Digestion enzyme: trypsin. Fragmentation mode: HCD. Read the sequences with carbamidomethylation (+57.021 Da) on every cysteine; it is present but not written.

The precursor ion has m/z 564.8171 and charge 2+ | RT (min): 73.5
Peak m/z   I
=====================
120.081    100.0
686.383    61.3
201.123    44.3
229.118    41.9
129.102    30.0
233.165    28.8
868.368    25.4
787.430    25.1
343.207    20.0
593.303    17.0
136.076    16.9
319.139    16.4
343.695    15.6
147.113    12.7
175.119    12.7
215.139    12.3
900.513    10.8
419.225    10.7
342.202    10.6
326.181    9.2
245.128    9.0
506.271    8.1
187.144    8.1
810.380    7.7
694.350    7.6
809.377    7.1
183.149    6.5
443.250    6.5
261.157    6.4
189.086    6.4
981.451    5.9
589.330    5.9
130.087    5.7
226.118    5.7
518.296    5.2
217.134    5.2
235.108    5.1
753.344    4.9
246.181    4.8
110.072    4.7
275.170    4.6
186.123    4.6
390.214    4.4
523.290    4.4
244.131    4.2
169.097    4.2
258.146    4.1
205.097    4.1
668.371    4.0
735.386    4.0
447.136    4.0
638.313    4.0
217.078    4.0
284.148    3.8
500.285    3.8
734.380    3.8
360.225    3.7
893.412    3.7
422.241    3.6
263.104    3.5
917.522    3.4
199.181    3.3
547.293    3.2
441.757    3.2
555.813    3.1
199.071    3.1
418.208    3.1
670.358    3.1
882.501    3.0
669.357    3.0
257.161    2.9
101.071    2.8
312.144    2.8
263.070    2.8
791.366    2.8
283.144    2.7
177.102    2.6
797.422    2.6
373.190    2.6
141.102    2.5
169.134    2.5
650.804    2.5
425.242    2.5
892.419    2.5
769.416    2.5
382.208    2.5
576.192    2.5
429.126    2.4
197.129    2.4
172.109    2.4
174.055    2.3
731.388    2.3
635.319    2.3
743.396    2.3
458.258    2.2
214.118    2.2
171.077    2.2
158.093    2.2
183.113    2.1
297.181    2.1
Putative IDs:
1. DLLTPAVNGTK (prob. 0.99)
Modifications: none
Theoretical neutral mass: 1127.6186 Da
Error: +0.9 ppm
Share of listed intensity explained: 38%
Backbone bonds with an ion: 7 of 10
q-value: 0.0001
Measured neutral mass: 1127.620 Da
Ion assignments:
- y(1)-H2O, 129.102
- y(1)-NH3, 130.087
- y(1), 147.113
- a(2), 201.123
- b(2), 229.118
- b(3), 342.202
- y(7)^2+, 343.695
- internal PAVN, 382.208
- y(4), 419.225
- b(4)-H2O, 425.242
- y(9)-H2O^2+, 441.757
- b(4), 443.250
- y(5)-H2O, 500.285
- y(5), 518.296
- precursor-H2O^2+, 555.813
- y(6), 589.330
- y(7)-H2O, 668.371
- y(7)-NH3, 669.357
- y(7), 686.383
- y(8)-H2O, 769.416
- y(8), 787.430
- y(9)-H2O, 882.501
- y(9), 900.513